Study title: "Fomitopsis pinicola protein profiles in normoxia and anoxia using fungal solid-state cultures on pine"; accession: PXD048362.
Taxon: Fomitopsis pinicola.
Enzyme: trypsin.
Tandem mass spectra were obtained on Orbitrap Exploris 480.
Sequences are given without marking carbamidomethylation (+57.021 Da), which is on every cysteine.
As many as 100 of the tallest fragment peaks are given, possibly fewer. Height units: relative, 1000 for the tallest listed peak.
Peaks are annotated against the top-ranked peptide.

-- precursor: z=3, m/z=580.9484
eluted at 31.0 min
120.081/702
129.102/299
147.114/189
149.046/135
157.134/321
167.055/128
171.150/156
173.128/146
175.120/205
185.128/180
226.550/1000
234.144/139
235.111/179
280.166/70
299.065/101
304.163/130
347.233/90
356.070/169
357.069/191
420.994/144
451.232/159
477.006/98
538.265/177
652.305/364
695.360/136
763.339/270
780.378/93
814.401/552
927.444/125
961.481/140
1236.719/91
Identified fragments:
mz,ion
175.120,y1
304.163,y2
451.232,y3
538.265,y4
652.305,y5
780.378,y6
927.444,y7
814.401,b7
961.481,b8
763.339,y6-NH3
171.150,a2
235.111,internal SF
120.081,immonium F
Matches:
#1 VVREQSDFQNSFER (99%)
Modifications: none
Calculated monoisotopic mass: 1739.8227 Da
Error: +0.4 ppm
Matched intensity: 47%
Bond coverage: 7 of 13
Protein: Pyruvate carboxylase (FOMPIDRAFT_1023509, S8FHS0)
Location: 217-230
Observed mass: 1739.823 Da